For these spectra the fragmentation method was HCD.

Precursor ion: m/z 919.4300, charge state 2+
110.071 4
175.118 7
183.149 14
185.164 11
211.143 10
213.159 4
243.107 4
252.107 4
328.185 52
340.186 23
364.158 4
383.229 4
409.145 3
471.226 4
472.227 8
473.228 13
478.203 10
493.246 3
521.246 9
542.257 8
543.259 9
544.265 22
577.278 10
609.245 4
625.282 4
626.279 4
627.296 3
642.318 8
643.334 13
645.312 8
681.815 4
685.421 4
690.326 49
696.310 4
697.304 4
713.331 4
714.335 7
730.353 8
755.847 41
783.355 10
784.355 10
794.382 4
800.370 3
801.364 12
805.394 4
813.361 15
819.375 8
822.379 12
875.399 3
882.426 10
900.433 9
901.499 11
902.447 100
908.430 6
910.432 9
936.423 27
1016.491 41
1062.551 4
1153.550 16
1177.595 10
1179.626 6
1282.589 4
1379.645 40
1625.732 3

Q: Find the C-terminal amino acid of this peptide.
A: R = arginine.

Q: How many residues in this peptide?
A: A total of 17 residues.

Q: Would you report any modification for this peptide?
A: No.

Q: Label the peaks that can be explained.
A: 902.45 (y9), 328.19 (b3), 690.33 (y13++), 755.85 (y14++), 1016.49 (y10), 1379.65 (y13), 936.42 (b8), 1153.55 (y11), 813.36 (y15++), 822.38 (b7), 185.16 (a2), 577.28 (y11++), 478.20 (int. PEHN), 521.25 (y5), 910.43 (precursor-H2O++), 175.12 (y1), 908.43 (a8), 805.39 (y8), 364.16 (int. PEH), 252.11 (int. HN), 794.38 (a7), 110.07 (imm H), 1282.59 (y12), 681.82 (y13-NH3++), 213.16 (b2)

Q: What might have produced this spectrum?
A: VIDMPEHNPGNLGGTMR
How sure: highly likely

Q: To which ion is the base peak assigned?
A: Identity of m/z 902.447: y9 - the last 9 residues (PGNLGGTMR), charge 1+.